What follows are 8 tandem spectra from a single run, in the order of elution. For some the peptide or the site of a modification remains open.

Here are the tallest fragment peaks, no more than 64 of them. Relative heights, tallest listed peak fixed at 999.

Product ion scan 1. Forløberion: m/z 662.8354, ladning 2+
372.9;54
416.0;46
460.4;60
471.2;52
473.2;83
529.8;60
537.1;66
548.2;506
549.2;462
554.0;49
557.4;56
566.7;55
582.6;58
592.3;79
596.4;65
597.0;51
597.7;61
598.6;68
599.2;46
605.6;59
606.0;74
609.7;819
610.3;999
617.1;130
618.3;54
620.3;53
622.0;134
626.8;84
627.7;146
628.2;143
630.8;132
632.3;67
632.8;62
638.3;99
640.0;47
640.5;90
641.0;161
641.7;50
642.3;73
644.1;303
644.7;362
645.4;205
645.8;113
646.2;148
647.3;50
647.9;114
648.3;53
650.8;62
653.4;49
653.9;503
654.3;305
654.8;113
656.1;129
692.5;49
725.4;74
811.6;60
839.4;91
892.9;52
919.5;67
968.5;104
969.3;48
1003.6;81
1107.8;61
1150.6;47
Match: SLRENSTSQFR
Conf.: 90%
Mods: none | Matched intensity: 13% | Backbone bonds with an ion: 7 of 10 | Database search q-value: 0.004
Annotation:
372.9;54 ?
416.0;46 ?
460.4;60 ?
471.2;52 ?
473.2;83 ?
529.8;60 ?
537.1;66 y4
548.2;506 ?
549.2;462 ?
554.0;49 ?
557.4;56 ?
566.7;55 ?
582.6;58 ?
592.3;79 ?
596.4;65 ?
597.0;51 ?
597.7;61 ?
598.6;68 ?
599.2;46 ?
605.6;59 ?
606.0;74 ?
609.7;819 ?
610.3;999 ?
617.1;130 ?
618.3;54 ?
620.3;53 y5-H2O
622.0;134 ?
626.8;84 ?
627.7;146 ?
628.2;143 ?
630.8;132 ?
632.3;67 ?
632.8;62 ?
638.3;99 y5
640.0;47 ?
640.5;90 ?
641.0;161 ?
641.7;50 ?
642.3;73 ?
644.1;303 ?
644.7;362 ?
645.4;205 ?
645.8;113 ?
646.2;148 ?
647.3;50 ?
647.9;114 ?
648.3;53 ?
650.8;62 ?
653.4;49 ?
653.9;503 precursor-H2O^2
654.3;305 ?
654.8;113 ?
656.1;129 ?
692.5;49 ?
725.4;74 y6
811.6;60 ?
839.4;91 y7
892.9;52 ?
919.5;67 ?
968.5;104 y8
969.3;48 ?
1003.6;81 b9
1107.8;61 ?
1150.6;47 b10

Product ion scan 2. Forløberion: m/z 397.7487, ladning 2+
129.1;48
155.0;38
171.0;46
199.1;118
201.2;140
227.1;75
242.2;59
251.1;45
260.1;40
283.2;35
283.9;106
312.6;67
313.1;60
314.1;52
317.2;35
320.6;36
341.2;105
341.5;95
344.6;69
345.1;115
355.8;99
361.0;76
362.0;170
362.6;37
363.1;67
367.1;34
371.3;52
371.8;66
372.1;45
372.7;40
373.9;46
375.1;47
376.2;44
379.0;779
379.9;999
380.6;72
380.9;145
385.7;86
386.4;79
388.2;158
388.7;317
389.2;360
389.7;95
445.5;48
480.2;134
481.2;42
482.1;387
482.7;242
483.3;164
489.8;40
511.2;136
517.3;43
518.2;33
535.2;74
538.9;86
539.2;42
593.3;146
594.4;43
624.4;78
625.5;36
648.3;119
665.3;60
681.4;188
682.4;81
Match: LGLNHLK
Conf.: 60%
Annotation:
129.1;48 y1-H2O
155.0;38 ?
171.0;46 b2
199.1;118 ?
201.2;140 ?
227.1;75 ?
242.2;59 y2-H2O
251.1;45 ?
260.1;40 y2
283.2;35 ?
283.9;106 ?
312.6;67 ?
313.1;60 ?
314.1;52 ?
317.2;35 ?
320.6;36 ?
341.2;105 y6^2
341.5;95 ?
344.6;69 ?
345.1;115 ?
355.8;99 ?
361.0;76 ?
362.0;170 ?
362.6;37 ?
363.1;67 ?
367.1;34 ?
371.3;52 ?
371.8;66 ?
372.1;45 ?
372.7;40 ?
373.9;46 ?
375.1;47 ?
376.2;44 ?
379.0;779 ?
379.9;999 ?
380.6;72 ?
380.9;145 ?
385.7;86 ?
386.4;79 ?
388.2;158 ?
388.7;317 ?
389.2;360 precursor-H2O^2
389.7;95 ?
445.5;48 ?
480.2;134 ?
481.2;42 ?
482.1;387 ?
482.7;242 ?
483.3;164 ?
489.8;40 ?
511.2;136 y4
517.3;43 b5-H2O
518.2;33 ?
535.2;74 b5
538.9;86 ?
539.2;42 ?
593.3;146 ?
594.4;43 ?
624.4;78 y5
625.5;36 y5 isotope
648.3;119 b6
665.3;60 ?
681.4;188 y6
682.4;81 y6 isotope

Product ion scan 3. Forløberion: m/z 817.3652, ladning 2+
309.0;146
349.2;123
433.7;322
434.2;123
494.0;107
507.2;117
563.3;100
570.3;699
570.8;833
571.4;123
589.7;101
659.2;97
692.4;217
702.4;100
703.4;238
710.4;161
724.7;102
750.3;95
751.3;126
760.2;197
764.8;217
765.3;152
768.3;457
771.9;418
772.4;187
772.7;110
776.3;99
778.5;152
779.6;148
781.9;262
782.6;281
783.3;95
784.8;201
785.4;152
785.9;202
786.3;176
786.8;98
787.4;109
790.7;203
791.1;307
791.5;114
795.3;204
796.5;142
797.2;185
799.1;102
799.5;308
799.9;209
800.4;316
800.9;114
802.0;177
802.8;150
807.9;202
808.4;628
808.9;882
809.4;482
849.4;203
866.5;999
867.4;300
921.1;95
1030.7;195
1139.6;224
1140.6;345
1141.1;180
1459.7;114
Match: unknown

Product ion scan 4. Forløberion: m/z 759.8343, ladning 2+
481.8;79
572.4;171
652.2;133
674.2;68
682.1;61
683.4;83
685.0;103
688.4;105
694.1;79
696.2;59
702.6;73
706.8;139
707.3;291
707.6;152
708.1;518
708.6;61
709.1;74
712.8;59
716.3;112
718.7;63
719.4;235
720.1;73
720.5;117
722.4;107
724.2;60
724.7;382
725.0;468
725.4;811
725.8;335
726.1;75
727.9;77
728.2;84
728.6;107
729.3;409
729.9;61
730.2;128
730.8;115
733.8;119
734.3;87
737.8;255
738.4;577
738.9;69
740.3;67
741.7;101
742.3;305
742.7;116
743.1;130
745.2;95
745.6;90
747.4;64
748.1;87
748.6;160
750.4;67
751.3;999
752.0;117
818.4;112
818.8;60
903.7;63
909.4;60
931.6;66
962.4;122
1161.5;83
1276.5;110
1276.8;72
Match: unknown

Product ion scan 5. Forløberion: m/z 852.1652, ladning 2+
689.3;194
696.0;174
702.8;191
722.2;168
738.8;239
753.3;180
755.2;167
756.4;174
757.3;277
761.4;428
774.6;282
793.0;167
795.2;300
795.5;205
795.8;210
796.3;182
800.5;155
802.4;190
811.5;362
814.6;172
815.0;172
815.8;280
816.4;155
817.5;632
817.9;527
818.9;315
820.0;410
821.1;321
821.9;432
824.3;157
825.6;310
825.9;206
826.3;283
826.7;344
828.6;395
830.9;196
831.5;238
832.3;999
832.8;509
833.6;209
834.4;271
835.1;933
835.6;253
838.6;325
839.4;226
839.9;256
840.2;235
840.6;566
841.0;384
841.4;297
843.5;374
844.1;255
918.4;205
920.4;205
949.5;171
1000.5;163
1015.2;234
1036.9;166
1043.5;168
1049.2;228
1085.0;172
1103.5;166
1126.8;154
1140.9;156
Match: none found

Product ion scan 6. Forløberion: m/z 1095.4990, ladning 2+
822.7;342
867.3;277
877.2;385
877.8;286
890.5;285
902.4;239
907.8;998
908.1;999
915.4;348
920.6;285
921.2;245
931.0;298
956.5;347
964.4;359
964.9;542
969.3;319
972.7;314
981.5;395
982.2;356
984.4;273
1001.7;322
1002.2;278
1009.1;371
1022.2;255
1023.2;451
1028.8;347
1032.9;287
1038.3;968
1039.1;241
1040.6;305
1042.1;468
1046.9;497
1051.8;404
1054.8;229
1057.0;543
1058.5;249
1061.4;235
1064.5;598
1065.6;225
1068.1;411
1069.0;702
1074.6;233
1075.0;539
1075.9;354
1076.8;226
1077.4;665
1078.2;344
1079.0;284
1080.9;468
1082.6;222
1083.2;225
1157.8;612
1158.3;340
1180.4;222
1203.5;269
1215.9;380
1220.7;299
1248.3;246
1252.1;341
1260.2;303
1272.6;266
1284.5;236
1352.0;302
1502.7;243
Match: unidentified

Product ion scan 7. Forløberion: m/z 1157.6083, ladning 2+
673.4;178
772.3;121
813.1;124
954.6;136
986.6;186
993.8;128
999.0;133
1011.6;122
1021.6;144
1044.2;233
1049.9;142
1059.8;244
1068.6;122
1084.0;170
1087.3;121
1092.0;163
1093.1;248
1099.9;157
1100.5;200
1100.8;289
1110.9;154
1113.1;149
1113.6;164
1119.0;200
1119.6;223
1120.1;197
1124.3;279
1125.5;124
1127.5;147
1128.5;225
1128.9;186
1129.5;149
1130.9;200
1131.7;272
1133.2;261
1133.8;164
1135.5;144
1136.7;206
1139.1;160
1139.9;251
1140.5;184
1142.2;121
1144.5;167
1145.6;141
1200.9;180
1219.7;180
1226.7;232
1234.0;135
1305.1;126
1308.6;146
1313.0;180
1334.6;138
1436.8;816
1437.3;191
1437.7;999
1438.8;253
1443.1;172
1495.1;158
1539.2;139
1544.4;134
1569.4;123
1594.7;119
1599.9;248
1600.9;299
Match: no peptide assigned

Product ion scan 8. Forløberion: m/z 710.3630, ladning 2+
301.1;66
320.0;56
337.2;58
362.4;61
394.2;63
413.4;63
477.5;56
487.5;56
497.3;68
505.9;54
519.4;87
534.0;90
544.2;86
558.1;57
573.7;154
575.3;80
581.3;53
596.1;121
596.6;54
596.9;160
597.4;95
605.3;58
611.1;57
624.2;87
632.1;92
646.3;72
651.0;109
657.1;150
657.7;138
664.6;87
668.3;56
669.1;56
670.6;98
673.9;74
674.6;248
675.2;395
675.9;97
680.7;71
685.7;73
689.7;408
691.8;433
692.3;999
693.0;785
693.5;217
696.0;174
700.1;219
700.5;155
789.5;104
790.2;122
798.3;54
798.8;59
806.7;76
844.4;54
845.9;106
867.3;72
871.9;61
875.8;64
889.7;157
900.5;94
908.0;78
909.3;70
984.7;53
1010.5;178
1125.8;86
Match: unassigned

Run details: The sample was obtained from Arabidopsis thaliana. The study searches for proteins interacting with ARGONAUTE 1 (AGO1) in Arabidopsis seedlings grown under copper deficiency or copper sufficiency. Twin-Strep-tagged AGO1 complexes from independent transgenic lines were affinity purified and identified by tandem MS, with a TST-GFP line as a control for nonspecific binding. Seedlings grown 12 days on Cu-sufficient or Cu-deficient plates; TST-AGO1 complexes purified on Strep-Tactin XT; short SDS-PAGE, in-gel trypsin digestion, C18 desalting; nanoLC C18 60 min gradient, Orbitrap Fusion positive DDA Top50 with CID ion-trap MS/MS. Recorded for this sample: strain: Col-0; material: seedlings; time: 12 days growth; extract: Strep-Tactin affinity purification of TST-AGO1 complexes. Digest: trypsin. The instrument was Orbitrap Fusion, and the fragmentation method was CID. Low-resolution MS/MS; allow 0.5 m/z on fragment masses.